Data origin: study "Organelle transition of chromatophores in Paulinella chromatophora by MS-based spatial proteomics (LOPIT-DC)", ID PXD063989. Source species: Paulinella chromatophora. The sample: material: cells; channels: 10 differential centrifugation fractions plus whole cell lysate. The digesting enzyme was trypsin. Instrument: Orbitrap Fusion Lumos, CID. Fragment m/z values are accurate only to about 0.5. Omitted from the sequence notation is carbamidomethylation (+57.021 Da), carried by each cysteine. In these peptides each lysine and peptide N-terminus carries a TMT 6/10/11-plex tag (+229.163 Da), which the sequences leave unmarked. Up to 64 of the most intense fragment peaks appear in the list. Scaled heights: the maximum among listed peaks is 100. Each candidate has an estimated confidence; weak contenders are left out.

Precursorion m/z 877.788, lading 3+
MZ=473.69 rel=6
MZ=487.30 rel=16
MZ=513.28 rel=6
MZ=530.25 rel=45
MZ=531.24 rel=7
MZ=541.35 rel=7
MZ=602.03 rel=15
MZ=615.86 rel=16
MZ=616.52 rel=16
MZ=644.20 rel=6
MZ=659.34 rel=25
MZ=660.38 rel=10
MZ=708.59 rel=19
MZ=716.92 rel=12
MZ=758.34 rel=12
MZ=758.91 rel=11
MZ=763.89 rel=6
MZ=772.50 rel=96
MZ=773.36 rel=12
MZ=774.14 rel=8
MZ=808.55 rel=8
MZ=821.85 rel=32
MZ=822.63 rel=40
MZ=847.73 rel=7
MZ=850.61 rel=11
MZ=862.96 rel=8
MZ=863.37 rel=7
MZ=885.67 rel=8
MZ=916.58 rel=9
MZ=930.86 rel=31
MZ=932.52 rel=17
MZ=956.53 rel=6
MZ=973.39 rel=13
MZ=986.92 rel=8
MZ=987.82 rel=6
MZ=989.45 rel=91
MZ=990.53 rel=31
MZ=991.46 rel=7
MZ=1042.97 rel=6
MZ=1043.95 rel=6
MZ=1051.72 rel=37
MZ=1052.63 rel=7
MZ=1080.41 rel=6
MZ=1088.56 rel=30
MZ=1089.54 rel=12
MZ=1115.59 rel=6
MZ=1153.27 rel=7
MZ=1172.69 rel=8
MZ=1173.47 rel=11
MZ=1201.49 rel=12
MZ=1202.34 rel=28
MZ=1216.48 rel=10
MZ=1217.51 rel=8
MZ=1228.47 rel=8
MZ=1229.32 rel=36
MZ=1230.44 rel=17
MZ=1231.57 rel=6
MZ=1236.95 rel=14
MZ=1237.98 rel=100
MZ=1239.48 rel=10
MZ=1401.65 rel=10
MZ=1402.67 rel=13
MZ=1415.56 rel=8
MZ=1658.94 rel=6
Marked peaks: 530.25 y5; 659.34 y6; 932.52 y8; 989.45 y9; 1088.56 y10; 1216.48 y11; 1401.65 y13; 1658.94 y15; 1153.27 y20^2; 541.35 b3; 973.39 b6; 487.30 b6^2; 615.86 b8^2; 1415.56 b10; 708.59 b10^2; 821.85 b12^2; 850.61 b13^2; 930.86 b14^2; 986.92 b15^2; 1051.72 b16^2; 1080.41 b17^2; 1115.59 b18^2; 1172.69 b19^2; 1229.32 b20^2; 885.67 y16-18^2; 956.53 b6-17; 772.50 y7 or b11^2; 531.24 y5 13C; 660.38 y6 13C; 990.53 y9 13C; 1089.54 y10 13C; 1217.51 y11 13C
Sequence: PTIRFEQEGQQVGCIEGANLR - very strong
Modifications: only the fixed ones
Elemental formula: C109[13C]4H184N33[15N]O36S
Monoisotopic mass: 2630.3438 Da
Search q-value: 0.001
Neutral mass: 2630.342 Da
Order not shown by the fragments: T2-I3, R4-E6, Q7-E8, G9-Q10